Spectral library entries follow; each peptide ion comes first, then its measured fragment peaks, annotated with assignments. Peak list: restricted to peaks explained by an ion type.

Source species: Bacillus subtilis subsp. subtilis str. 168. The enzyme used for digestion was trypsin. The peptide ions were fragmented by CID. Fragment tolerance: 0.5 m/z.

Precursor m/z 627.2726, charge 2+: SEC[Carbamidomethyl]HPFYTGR
333.17	45 y3,
377.21	71 b3,
486.20	155 a4,
514.17	246 b4,
515.16	23 b4 iso1,
519.21	211 y8++,
618.05	522 prec-H2O++,
643.36	36 y5,
740.40	1000 y6,
741.43	186 y6 iso1,
758.42	52 b6,
877.50	158 y7,
921.45	37 b7,
1037.53	47 y8
ID confidence: 0.99